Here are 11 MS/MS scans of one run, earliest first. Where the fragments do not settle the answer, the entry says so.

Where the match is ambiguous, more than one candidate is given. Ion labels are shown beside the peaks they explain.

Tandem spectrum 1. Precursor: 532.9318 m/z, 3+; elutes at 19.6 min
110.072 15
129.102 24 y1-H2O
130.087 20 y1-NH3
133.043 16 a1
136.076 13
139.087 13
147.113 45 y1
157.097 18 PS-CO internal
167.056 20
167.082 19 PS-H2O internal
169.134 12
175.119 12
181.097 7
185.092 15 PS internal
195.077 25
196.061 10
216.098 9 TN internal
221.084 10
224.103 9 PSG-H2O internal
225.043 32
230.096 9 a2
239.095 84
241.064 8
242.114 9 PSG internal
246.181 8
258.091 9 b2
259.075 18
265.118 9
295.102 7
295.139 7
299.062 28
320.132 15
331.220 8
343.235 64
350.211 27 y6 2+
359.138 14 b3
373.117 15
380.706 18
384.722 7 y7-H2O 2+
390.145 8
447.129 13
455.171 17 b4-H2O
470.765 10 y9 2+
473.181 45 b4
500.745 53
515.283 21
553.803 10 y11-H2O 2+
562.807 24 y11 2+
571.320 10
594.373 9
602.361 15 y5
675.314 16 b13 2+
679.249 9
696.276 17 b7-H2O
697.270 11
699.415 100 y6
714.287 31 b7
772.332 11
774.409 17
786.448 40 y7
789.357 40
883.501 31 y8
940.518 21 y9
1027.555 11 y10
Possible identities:
  C[+57.0215]PTNPSGPSPTRPTK [99%]
Modified residues: carbamidomethylation on C1
Calculated monoisotopic mass: 1595.7726 Da
Precursor mass error: +0.6 ppm
Intensity explained: 49%
Bond coverage: 11 of 14
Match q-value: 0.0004
Taxon: Sparus aurata
Order taken from the database: C1-P2, T11-P13

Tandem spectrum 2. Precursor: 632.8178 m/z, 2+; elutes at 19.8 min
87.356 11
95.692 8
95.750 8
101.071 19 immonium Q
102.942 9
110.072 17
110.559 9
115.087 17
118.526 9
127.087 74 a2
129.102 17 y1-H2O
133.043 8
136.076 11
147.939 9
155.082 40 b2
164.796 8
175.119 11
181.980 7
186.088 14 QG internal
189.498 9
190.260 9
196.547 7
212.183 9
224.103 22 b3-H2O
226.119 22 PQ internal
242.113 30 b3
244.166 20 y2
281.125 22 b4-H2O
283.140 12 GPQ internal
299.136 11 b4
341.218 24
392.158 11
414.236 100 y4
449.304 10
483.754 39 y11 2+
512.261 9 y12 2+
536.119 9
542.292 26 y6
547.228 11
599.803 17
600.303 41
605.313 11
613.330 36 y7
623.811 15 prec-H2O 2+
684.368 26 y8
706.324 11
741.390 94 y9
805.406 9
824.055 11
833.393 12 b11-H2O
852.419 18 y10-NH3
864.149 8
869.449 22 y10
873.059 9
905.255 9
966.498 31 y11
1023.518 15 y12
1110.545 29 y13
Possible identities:
  GPSGPQGAAGAP[+15.9949]GPK [75%]

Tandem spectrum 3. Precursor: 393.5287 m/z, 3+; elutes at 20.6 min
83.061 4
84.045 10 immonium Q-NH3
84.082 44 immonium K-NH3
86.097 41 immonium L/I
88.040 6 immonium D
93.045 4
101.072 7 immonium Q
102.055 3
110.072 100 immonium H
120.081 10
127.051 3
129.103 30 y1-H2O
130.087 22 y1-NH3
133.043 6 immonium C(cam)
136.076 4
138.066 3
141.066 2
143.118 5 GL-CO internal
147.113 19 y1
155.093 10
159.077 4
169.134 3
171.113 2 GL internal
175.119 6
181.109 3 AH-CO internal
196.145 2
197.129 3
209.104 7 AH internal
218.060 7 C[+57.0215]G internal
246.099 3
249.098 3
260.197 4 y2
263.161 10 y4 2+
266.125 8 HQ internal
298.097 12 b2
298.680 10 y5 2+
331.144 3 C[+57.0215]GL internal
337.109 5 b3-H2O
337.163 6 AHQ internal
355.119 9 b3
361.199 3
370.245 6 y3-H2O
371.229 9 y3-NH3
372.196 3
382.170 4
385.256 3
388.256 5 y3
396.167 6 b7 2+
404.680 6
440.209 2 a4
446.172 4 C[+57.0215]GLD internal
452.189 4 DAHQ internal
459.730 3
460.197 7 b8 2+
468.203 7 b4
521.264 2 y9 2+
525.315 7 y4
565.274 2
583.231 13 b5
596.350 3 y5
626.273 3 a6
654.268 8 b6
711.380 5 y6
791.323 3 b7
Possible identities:
  HC[+57.0215]GLDAHQLK [99%]
Modified residues: carbamidomethylation on C2
Calculated monoisotopic mass: 1177.5662 Da
Precursor mass error: -1.7 ppm
Intensity explained: 84%
Bond coverage: 9 of 9
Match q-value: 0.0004
Taxon: Sparus aurata
Order taken from the database: none

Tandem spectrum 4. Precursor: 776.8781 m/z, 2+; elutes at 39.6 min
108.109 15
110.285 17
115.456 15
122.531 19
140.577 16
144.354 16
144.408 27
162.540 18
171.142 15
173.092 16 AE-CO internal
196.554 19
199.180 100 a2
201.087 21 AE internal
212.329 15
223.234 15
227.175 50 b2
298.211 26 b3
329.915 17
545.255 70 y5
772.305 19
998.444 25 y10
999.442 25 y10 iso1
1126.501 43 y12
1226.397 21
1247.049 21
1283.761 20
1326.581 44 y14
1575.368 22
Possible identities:
  IIAEGAN[-17.0265]GPTTPDADK [35%]

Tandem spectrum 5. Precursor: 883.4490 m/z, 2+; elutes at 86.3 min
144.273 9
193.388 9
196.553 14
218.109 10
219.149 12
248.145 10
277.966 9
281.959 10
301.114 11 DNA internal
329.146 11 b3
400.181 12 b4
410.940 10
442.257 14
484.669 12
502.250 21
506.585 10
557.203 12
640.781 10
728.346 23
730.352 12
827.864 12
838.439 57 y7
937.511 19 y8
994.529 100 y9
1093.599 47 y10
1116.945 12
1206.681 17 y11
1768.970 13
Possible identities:
  VDNAC[+57.0215]LVGVGYTQTLR [90%]
Modified residues: carbamidomethylation on C5
Calculated monoisotopic mass: 1764.8829 Da
Precursor mass error: +0.3 ppm
Intensity explained: 53%
Bond coverage: 7 of 15
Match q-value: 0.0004
Taxon: Sparus aurata
Order taken from the database: V1-N3, G10-R16

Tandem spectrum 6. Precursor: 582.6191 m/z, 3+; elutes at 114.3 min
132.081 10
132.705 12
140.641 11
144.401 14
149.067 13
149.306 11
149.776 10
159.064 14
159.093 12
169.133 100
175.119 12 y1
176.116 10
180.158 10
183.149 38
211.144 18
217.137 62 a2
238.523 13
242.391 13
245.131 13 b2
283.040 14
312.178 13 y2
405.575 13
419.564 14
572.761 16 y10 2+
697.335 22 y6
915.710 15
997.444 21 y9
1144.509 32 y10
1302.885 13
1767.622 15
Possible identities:
  LMFPLFGDQGDNVHR [90%]
Modified residues: none
Calculated monoisotopic mass: 1744.8355 Da
Precursor mass error: -0.0 ppm
Intensity explained: 33%
Bond coverage: 6 of 14
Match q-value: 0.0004
Taxon: Sparus aurata
Order taken from the database: L1-M2, F3-L5, G7-Q9, G10-V13

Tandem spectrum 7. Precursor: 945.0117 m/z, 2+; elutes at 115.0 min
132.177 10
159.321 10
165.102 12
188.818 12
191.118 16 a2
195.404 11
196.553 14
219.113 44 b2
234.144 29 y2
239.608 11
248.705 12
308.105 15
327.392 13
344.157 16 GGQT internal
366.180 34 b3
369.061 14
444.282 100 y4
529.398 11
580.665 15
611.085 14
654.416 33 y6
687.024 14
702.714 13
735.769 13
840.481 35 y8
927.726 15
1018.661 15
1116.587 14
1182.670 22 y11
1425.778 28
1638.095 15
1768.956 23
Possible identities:
  AFFVGGQTQLGEPIPISK [90%]
Modified residues: none
Calculated monoisotopic mass: 1888.0094 Da
Precursor mass error: -0.3 ppm
Intensity explained: 51%
Bond coverage: 7 of 17
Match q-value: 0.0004
Taxon: Sparus aurata
Order taken from the database: A1-F2, V4-Q7, T8-L10, G11-E12, P13-I14, P15-I16, S17-K18

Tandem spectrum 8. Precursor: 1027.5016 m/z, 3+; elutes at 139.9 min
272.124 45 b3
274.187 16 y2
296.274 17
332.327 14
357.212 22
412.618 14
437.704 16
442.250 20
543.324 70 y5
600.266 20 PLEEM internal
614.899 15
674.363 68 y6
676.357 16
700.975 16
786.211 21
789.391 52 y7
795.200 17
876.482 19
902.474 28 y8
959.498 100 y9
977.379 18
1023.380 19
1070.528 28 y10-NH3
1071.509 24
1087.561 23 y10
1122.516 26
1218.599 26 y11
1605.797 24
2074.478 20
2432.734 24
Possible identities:
  GVDILDGASIHSNDPLEEMQGLDMPTAVR [90%]
Modified residues: none
Calculated monoisotopic mass: 3079.4591 Da
Precursor mass error: +7.8 ppm
Intensity explained: 57%
Bond coverage: 9 of 28
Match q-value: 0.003
Taxon: Sparus aurata
Order taken from the database: G1-D3, I4-E18, P25-A27, V28-R29

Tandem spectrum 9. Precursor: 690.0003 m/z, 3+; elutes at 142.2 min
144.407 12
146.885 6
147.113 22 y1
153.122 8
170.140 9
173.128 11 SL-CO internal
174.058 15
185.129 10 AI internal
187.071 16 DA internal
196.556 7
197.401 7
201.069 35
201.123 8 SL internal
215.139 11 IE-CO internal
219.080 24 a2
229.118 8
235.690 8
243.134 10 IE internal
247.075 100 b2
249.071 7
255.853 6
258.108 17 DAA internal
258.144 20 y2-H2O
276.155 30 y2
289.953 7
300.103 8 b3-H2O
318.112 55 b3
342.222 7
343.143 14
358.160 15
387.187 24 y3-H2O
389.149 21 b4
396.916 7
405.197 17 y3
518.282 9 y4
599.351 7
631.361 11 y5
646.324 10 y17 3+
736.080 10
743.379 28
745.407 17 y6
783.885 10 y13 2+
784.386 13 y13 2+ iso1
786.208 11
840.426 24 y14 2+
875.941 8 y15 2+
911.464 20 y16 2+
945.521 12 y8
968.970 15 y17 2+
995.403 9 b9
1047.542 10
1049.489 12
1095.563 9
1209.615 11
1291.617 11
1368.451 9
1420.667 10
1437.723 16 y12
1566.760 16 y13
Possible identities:
  MDAAIEDLNQSLNLLEEK + a sodium ion in place of a proton (+21.982 Da) (site open) [90%]
Taxon: Sparus aurata

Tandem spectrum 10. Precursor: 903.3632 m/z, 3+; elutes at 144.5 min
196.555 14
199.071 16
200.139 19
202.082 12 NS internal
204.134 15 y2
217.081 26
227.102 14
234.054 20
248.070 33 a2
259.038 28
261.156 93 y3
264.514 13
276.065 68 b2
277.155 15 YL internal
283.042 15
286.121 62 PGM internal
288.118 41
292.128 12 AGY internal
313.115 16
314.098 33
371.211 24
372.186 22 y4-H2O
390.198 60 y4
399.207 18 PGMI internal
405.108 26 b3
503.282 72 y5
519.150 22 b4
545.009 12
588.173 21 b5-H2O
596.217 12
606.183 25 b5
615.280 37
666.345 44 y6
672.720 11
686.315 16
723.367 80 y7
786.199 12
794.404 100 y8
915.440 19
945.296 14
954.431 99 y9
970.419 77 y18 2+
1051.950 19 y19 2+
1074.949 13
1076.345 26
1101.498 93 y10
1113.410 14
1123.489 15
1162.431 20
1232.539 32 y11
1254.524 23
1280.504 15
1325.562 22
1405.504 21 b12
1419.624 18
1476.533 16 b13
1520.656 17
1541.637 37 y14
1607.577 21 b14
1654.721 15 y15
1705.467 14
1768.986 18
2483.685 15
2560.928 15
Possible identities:
  DC[+57.0215]ENSYPGMITDAMFC[+57.0215]AGYLEGGK with a sodium ion in place of a proton (+21.982 Da) (unlocalised) [90%]

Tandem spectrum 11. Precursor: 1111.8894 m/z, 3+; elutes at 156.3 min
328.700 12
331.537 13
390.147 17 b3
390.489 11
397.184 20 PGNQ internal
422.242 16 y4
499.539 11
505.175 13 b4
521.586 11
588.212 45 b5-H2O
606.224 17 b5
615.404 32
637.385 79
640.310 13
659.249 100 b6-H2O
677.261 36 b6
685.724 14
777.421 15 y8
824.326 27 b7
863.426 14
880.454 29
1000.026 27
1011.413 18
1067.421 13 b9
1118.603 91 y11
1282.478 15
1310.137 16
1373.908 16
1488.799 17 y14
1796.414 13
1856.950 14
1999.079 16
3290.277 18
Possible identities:
  C[+39.9949]FVDTAFWGGVIPGNQLELQPMIQAGVAGFK [40%]

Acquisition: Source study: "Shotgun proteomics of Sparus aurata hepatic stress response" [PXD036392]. The specimen is from Sparus aurata. Experimental condition: material: liver; trial: net handling; time: 45 days. Proteins were proteolysed with trypsin. MS instrument: Q Exactive.